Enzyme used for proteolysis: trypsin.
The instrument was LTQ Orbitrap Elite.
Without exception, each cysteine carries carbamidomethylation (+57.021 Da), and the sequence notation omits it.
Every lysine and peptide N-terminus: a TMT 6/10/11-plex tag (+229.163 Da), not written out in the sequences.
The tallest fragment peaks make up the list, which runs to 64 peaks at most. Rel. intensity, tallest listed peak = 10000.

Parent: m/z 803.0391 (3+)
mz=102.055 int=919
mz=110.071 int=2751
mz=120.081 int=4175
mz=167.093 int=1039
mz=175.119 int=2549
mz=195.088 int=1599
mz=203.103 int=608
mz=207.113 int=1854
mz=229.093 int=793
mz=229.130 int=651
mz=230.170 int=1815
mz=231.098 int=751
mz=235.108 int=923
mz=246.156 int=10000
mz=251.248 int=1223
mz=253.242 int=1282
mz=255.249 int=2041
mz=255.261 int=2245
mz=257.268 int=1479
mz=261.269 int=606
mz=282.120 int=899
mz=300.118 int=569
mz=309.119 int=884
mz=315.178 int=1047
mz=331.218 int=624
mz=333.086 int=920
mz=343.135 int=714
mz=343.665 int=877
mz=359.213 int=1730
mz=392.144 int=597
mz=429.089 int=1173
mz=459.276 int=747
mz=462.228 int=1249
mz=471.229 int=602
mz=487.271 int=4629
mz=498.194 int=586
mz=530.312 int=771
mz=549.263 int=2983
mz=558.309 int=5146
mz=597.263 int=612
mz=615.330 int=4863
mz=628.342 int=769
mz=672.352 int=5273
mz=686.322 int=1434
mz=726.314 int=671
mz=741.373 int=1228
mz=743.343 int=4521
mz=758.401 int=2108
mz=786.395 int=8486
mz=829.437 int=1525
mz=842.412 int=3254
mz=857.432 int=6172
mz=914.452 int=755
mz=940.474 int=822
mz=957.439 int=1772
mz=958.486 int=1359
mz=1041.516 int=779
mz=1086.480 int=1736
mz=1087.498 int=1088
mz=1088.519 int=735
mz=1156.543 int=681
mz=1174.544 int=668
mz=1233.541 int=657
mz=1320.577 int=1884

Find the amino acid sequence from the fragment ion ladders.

The uncharged mass of the precursor at m/z 803.0391 (3+) is 2406.095 Da.

Reading the y ions from the C-terminus, with water plus a proton (19.018) as the start:
y1 175.119: +156.101 = R
y2 246.156: +71.037 = A
y4 462.228: +216.072 = possibly D + T, or E + S (order not shown)
y5 549.263: +87.035 = S
y6 686.322: +137.059 = H
y7 743.343: +57.021 = G
y8 842.412: +99.069 = V
y9 957.439: +115.027 = D
y10 1086.480: +129.041 = E
y11 1233.541: +147.061 = F
y12 1320.577: +87.036 = S
Subtracting the last y ion from MH+: 1086.53 = a gap, not read here

Starting from a proton (1.007), the b series reads from the N-terminus:
b1 359.213: +358.206 = E with the terminal +229.16
b2 487.271: +128.058 = Q
b3 558.309: +71.038 = A
b4 615.330: +57.021 = G
b5 672.352: +57.022 = G
b6 786.395: +114.043 = N
b7 857.432: +71.037 = A
b8 958.486: +101.054 = T
b10 1174.544: +216.058 = possibly D + T, or E + S (order not shown)

Given the precursor mass, the b ion at 958.486 and the y ion at 1320.577 break bonds that are 129.05 apart: E

Partial sequence: EQAGGNATESFEDVGHS<216.072>AR.

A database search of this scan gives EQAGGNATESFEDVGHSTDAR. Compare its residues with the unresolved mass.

- TD: calculated 216.075, observed 216.072
Total: 2406.089 Da calculated, 2406.095 Da from the precursor.

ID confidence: high
Fragment assignments:
ion	m/z
imm. E	102.055
imm. H	110.071
imm. F	120.081
internal GH-28	167.093
y1	175.119
internal GH	195.088
internal TE-28	203.103
internal SF-28	207.113
internal GGN	229.093
y2-17	229.130
cleaved tag	230.170
internal TE	231.098
internal SF	235.108
y2	246.156
internal GHS	282.120
a1	331.218
y6^2	343.665
b1	359.213
internal FED	392.144
a2	459.276
y4	462.228
b2	487.271
a3	530.312
y5	549.263
b3	558.309
b4	615.330
b5	672.352
y6	686.322
y7-17	726.314
y7	743.343
a6	758.401
b6	786.395
a7	829.437
y8	842.412
b7	857.432
b8-18	940.474
y9	957.439
b8	958.486
y10	1086.480
b10-18	1156.543
b10	1174.544
y11	1233.541
y12	1320.577